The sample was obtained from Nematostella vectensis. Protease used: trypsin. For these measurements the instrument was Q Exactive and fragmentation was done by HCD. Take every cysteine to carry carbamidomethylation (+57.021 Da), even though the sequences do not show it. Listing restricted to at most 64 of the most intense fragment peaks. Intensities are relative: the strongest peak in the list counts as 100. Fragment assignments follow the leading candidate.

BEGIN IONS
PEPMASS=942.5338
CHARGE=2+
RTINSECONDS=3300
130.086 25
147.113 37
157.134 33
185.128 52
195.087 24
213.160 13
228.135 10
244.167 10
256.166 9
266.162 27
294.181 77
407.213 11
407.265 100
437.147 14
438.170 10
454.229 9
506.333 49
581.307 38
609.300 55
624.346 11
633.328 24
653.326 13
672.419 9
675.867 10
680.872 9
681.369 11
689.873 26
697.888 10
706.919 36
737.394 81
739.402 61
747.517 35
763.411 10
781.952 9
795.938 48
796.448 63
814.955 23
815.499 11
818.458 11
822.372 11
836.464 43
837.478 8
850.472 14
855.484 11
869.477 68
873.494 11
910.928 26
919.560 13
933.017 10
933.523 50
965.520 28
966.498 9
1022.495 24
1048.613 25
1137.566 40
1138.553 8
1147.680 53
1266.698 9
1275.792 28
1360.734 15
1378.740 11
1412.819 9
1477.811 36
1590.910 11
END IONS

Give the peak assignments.
147.113 (y1), 294.181 (y2), 407.265 (y3), 506.333 (y4), 747.517 (y6), 919.560 (y8), 1048.613 (y9), 1147.680 (y10), 1275.792 (y11), 1412.819 (y12), 706.919 (y12++), 814.955 (y14++), 850.472 (y15++), 185.128 (b2), 256.166 (b3), 609.300 (b6), 737.394 (b7), 836.464 (b8), 965.520 (b9), 1137.566 (b11), 633.328 (b12++), 1378.740 (b13), 689.873 (b13++), 1477.811 (b14), 739.402 (b14++), 1590.910 (b15), 795.938 (b15++), 869.477 (b16++), 130.086 (y1-NH3), 454.229 (b5-H2O), 818.458 (b8-H2O), 1360.734 (b13-H2O), 680.872 (b13-H2O++), 681.369 (b13-NH3++), 157.134 (a2), 581.307 (a6), 933.523 (parent-H2O++), 213.160 (int(IV)), 266.162 (int(HK))

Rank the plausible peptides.
* AIASEHKVEGDKIVLFK 99%